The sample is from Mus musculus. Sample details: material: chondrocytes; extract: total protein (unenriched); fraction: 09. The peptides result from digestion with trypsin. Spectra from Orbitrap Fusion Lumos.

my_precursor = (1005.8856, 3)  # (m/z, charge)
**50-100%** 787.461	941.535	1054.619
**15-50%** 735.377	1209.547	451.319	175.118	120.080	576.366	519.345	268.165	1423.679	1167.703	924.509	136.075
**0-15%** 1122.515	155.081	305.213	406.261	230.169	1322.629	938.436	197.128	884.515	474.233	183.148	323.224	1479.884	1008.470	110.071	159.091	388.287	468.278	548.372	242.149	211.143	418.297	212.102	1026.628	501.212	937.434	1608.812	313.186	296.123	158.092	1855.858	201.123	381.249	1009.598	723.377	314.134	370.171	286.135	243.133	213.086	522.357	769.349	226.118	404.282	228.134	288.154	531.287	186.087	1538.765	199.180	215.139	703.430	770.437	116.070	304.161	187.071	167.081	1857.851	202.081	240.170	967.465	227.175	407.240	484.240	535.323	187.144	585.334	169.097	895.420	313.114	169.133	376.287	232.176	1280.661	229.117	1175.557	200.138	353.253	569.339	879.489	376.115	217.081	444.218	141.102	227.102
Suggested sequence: (+304.21)-TLGPNPGLILQALTLSNASDGFNLER
Match probability: 99%
Modified residues: a TMTpro tag on the N-terminus
Theoretical neutral mass: 3014.6361 Da
Precursor mass error: -0.4 ppm
Backbone bonds with an ion: 19 of 25
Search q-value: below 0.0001
Order not shown by the fragments: P4-N5, L10-A12, S19-D20, G21-F22, N23-L24
Assignments: y_1 (175.118); y_2 (304.161); y_4 (531.287); y_6 (735.377); y_8 (937.434); y_9 (1008.470); y_10 (1122.515); y_11 (1209.547); y_12 (1322.629); y_13 (1423.679); b_1 (406.261); b_2 (519.345); b_3 (576.366); b_5 (787.461); b_6 (884.515); b_7 (941.535); b_8 (1054.619); b_9 (1167.703); b_12 (1479.884); y_1-NH3 (158.092); b_5-NH3 (770.437); b_7-NH3 (924.509); a_3 (548.372); a_8 (1026.628); internal GP (155.081); internal NA (186.087); internal LT-CO (187.144); internal LT-H2O (197.128); internal LI-CO (199.180); internal NL-CO (200.138); internal LS (201.123); internal SN (202.081); internal PN (212.102); internal LT (215.139); internal LI (227.175); internal NL (228.134); internal LQ (242.149); internal LE (243.133); internal LGP (268.165); internal LQA (313.186); internal PGLI (381.249); imm F (120.080); cleaved tag (305.213)